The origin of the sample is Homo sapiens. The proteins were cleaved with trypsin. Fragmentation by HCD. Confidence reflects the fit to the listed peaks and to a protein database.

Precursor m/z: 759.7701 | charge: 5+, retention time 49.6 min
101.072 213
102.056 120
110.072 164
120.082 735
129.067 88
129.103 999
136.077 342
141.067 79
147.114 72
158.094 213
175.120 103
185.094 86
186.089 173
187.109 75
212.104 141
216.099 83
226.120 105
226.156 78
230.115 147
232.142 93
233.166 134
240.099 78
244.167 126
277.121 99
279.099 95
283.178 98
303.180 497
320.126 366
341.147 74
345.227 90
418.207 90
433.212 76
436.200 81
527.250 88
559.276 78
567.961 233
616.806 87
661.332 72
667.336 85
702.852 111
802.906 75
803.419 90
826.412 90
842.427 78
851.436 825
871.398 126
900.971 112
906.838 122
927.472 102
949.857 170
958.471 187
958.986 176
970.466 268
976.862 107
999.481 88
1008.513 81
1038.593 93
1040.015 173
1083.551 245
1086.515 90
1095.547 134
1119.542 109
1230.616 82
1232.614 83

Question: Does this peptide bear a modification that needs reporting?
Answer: No, none.

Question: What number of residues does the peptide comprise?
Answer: 33 residues in total.

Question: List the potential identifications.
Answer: {"GDGEEQRVVIFEQTQYDVPSLATHSAYLKDDQR": 0.90}

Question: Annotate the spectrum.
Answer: 175.12 = y1, 303.18 = y2, 418.21 = y3, 661.33 = y5, 1008.51 = y8, 1095.55 = y9, 1232.61 = y10, 616.81 = y10++, 667.34 = y11++, 702.85 = y12++, 802.91 = y14++, 851.44 = y15++, 567.96 = y15+++, 900.97 = y16++, 1040.02 = y18++, 871.40 = b8, 436.20 = b8++, 970.47 = b9, 1083.55 = b10, 1230.62 = b11, 158.09 = y1-NH3, 842.43 = y15-H2O++, 185.09 = int(PS), 212.10 = int(QT-H2O), 230.12 = int(QT), 277.12 = int(FE), 279.10 = int(YD), 101.07 = imm. Q, 102.06 = imm. E, 110.07 = imm. H, 120.08 = imm. F, 136.08 = imm. Y

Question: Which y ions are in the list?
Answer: y1, y2, y3, y5, y8, y9, y10, y11, y12, y14, y15, y16 and y18.

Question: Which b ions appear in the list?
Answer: b8, b9, b10 and b11.